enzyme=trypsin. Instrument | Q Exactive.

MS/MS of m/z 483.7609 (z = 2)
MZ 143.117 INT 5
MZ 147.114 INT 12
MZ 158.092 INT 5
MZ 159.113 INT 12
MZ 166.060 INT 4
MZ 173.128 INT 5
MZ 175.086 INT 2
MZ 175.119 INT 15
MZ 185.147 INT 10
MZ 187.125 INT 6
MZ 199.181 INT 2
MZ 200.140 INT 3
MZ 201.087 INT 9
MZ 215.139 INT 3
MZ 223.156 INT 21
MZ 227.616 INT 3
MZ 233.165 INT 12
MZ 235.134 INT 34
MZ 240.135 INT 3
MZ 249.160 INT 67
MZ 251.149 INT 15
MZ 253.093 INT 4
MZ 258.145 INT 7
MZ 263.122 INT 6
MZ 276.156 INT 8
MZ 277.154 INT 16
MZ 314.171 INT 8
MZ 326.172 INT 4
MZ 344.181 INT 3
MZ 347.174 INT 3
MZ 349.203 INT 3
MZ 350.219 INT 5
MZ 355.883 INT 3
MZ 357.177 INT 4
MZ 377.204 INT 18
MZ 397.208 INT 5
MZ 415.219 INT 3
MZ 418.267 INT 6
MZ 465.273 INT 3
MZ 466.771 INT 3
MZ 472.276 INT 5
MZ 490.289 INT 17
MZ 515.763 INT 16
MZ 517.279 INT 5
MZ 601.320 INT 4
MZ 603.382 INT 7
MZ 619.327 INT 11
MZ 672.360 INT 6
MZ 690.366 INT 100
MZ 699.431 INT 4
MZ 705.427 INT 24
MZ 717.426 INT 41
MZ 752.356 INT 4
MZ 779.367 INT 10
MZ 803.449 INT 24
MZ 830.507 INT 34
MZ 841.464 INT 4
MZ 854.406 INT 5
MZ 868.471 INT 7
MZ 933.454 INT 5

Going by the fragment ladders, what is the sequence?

Precursor at m/z 483.7609 and 2+, hence neutral mass 965.507 Da.

From a start of water plus a proton (19.018), the y ions read from the C-terminal end:
y1 147.114: +128.096 = K
y2 276.156: +129.042 = E
y3 377.204: +101.048 = T
y4 490.289: +113.085 = L/I
y5 619.327: +129.038 = E
y6 690.366: +71.039 = A
y7 803.449: +113.083 = L/I
Between the last y ion and the whole peptide (MH+): 163.07 = Y

The peptide in the match is YLAELTEK, at 965.507 Da by calculation. The ladders do not distinguish L from I.

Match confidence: very strong
Marked peaks: y1 at 147.114, internal-AE at 201.087, internal-LT at 215.139, a2 at 249.160, y2-18 at 258.145, y2 at 276.156, b2 at 277.154, internal-LAE at 314.171, internal-ELT-18 at 326.172, internal-ELT at 344.181, y3 at 377.204, internal-AELT at 415.219, y4-18 at 472.276, y4 at 490.289, y5-18 at 601.320, y5 at 619.327, y6-18 at 672.360, y6 at 690.366, y7 at 803.449